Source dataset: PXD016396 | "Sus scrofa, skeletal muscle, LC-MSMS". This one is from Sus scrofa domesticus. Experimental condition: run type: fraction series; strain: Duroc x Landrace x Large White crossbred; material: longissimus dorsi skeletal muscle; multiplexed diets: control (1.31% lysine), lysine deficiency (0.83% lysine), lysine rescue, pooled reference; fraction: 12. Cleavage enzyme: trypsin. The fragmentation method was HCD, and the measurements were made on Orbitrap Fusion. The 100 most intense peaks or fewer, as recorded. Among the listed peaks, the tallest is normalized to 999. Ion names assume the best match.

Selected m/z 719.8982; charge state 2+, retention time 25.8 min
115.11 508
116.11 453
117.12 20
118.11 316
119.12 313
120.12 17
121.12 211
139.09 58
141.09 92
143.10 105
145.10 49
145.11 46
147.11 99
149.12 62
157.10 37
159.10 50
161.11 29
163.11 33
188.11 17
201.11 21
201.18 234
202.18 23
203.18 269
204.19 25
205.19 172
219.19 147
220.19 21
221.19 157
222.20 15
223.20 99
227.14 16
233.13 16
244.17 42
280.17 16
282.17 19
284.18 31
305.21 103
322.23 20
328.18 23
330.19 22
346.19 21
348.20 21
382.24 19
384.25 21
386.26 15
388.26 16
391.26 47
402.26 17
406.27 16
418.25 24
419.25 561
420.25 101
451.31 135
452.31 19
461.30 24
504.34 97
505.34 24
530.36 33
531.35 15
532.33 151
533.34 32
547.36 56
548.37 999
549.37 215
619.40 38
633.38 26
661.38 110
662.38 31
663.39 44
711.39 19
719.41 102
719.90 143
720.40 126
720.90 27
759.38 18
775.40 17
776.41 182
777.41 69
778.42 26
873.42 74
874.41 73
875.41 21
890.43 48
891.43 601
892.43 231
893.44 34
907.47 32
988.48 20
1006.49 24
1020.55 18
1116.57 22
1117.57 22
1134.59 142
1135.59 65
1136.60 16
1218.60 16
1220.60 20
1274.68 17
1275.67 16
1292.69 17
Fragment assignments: y2 at 548.37, b5 at 891.43, b1 at 419.25, tag reporter at 115.11, tag reporter at 116.11, tag reporter at 118.11, tag reporter at 119.12, b5 isotope at 892.43, y2 isotope at 549.37, tag reporter at 121.12, b4 at 776.41, b2 at 532.33, prec^2+ at 719.90, y1 at 451.31, prec^2+ isotope at 720.40, b3 at 661.38, intact tag at 305.21, a2 at 504.34, b5-H2O at 873.42, b5-NH3 at 874.41, b4 isotope at 777.41, y5-NH3 at 890.43, a1 at 391.26, y3 at 663.39, b5 2nd isotope at 893.44, y2-H2O at 530.36, b2 isotope at 533.34, y5 at 907.47, b3 isotope at 662.38, prec^2+ 2nd isotope at 720.90, a3 at 633.38, a2 isotope at 505.34, b5-NH3 isotope at 875.41, tag reporter at 117.12, b6 at 988.48, prec-NH3^2+ at 711.39, y1 isotope at 452.31, y6 at 1020.55, b4-NH3 at 759.38, tag reporter at 120.12, y2-NH3 at 531.35
Matches:
* [iTRAQ8plex]-NIEDDPK[iTRAQ8plex] (0.98)
Formula: C48[13C]14H103N15[15N]2O21 | Mass error: -7.4 ppm | Explained intensity: 68% | Bond coverage: 6 of 6 | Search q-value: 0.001 | Observed mass: 1437.782 Da | Residues whose order the peaks leave open: none